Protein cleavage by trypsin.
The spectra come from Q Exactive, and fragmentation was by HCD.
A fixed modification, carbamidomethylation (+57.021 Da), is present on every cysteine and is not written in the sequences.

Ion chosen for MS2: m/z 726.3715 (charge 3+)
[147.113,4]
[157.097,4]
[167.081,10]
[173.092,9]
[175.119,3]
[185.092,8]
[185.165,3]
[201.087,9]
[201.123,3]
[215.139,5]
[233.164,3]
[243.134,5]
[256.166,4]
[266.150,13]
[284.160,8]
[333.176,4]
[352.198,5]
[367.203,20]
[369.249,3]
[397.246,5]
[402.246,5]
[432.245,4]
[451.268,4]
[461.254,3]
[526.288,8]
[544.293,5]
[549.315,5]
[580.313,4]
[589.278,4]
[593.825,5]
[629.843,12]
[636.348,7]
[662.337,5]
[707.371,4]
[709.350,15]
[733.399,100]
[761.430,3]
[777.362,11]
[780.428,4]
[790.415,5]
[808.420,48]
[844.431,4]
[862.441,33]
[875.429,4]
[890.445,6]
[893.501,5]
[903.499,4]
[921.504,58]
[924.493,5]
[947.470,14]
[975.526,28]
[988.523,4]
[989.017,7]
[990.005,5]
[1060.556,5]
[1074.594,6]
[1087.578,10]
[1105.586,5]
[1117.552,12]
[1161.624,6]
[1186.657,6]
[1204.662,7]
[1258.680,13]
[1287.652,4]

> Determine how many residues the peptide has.
Its length is 19 residues.

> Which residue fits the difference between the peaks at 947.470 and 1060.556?
The difference is 113.086, which corresponds to leucine or isoleucine (L/I), residue mass 113.084.

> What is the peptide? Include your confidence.
AEEFIRELELGLDTEVGEK (prob. 99%)

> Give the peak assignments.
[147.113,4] y1
[157.097,4] ?
[167.081,10] ?
[173.092,9] a2
[175.119,3] ?
[185.092,8] ?
[185.165,3] ?
[201.087,9] b2
[201.123,3] ?
[215.139,5] ?
[233.164,3] ?
[243.134,5] ?
[256.166,4] ?
[266.150,13] ?
[284.160,8] ?
[333.176,4] y3
[352.198,5] ?
[367.203,20] ?
[369.249,3] ?
[397.246,5] ?
[402.246,5] ?
[432.245,4] y4
[451.268,4] ?
[461.254,3] ?
[526.288,8] ?
[544.293,5] ?
[549.315,5] ?
[580.313,4] ?
[589.278,4] ?
[593.825,5] ?
[629.843,12] ?
[636.348,7] ?
[662.337,5] y6
[707.371,4] ?
[709.350,15] ?
[733.399,100] ?
[761.430,3] ?
[777.362,11] y7
[780.428,4] ?
[790.415,5] ?
[808.420,48] ?
[844.431,4] ?
[862.441,33] ?
[875.429,4] b7
[890.445,6] y8
[893.501,5] ?
[903.499,4] ?
[921.504,58] ?
[924.493,5] y16(2+)
[947.470,14] y9
[975.526,28] ?
[988.523,4] b8
[989.017,7] y17(2+)
[990.005,5] ?
[1060.556,5] y10
[1074.594,6] ?
[1087.578,10] ?
[1105.586,5] ?
[1117.552,12] b9
[1161.624,6] ?
[1186.657,6] ?
[1204.662,7] ?
[1258.680,13] ?
[1287.652,4] b11
Another precursor seems to contribute: TLHVEEVIPSVIEPSFGLGR/3 at m/z 727.06, with y1 175.119, b2 215.139, b3 352.198, y4 402.246, b4 451.268, y5 549.315, b5 580.313, y6 636.348, b6 709.350, y7 733.399, b7 808.420, y8 862.441, b8 921.504, y9 975.526, y10 1074.594, b10 1105.586, y11 1161.624, b11 1204.662, y12 1258.680